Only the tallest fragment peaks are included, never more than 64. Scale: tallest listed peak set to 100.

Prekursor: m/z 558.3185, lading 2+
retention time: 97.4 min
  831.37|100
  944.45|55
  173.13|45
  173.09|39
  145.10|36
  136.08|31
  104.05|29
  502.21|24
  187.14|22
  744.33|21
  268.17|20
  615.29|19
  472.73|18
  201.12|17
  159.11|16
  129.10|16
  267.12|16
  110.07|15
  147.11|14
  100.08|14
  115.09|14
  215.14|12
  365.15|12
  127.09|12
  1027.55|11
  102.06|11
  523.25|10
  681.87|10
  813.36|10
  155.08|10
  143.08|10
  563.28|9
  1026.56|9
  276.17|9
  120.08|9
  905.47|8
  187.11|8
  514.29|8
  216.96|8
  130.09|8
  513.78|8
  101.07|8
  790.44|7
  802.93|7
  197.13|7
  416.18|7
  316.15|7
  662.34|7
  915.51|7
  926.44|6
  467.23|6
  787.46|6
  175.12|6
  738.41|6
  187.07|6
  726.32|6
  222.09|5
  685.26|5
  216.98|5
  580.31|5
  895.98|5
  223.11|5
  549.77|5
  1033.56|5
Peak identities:
  147.11 y1 +K
  787.46 y7
  915.51 y8 +Q
  201.12 b2 +SI
  129.10 y1-H2O
  130.09 y1-NH3
  173.13 a2
  101.07 imm Q
  102.06 imm E
Sequence: SIQDAELLVK [very likely]
From protein: Microtubule-actin cross-linking factor 1, isoforms 1/2/3/4/5 (MACF1, Q9UPN3); Residues: 1165-1174; Neutral mass: 1114.622 Da; Residues whose order the peaks leave open: S1-I2, D4-V9

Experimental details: The sample was sourced from Homo sapiens. Experimental condition: material: brain tissue; clinical group: idiopathic Parkinson's disease. The protease here was trypsin. MS/MS on Q Exactive HF, fragmentation by HCD.